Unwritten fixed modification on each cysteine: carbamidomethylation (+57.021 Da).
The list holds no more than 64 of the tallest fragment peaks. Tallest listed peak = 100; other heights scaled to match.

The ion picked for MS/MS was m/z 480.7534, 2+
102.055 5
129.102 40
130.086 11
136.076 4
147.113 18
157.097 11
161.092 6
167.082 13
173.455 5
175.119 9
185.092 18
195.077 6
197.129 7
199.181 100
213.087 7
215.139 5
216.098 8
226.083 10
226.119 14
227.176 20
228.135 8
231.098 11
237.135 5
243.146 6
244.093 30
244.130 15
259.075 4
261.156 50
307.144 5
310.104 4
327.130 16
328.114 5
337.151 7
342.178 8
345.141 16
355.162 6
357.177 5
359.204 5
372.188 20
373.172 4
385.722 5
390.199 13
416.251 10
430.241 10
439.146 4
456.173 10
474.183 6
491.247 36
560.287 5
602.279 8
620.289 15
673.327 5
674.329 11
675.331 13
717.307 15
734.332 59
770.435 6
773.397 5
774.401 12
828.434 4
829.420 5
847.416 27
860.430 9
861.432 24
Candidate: ILNETENK (prob. 99%)
Modified residues: none
Theoretical neutral mass: 959.4924 Da
Explained intensity: 67%
Fragment matches:
| m/z | ion |
|---|---|
| 147.11 | y1 |
| 261.16 | y2 |
| 390.20 | y3 |
| 491.25 | y4 |
| 620.29 | y5 |
| 734.33 | y6 |
| 847.42 | y7 |
| 227.18 | b2 |
| 129.10 | y1-H2O |
| 130.09 | y1-NH3 |
| 243.15 | y2-H2O |
| 244.13 | y2-NH3 |
| 372.19 | y3-H2O |
| 373.17 | y3-NH3 |
| 602.28 | y5-H2O |
| 717.31 | y6-NH3 |
| 199.18 | a2 |
| 213.09 | int ET-H2O |
| 216.10 | int NE-CO |
| 226.08 | int NE-H2O |
| 228.14 | int LN |
| 231.10 | int ET |
| 244.09 | int NE |
| 327.13 | int NET-H2O |
| 345.14 | int NET |
| 357.18 | int LNE |
| 474.18 | int NETE |
| 102.06 | imm E |

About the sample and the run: Organism: Fusobacterium nucleatum subsp. nucleatum ATCC 23726. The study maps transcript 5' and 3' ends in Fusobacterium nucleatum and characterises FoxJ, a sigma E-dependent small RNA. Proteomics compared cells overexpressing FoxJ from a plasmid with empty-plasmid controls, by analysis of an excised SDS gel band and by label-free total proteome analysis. The sample: strain: ATCC 23726; material: cells; genome: NZ_CP028109.1. Proteolysis: trypsin. Precursors were fragmented using HCD; instrument: Orbitrap Fusion.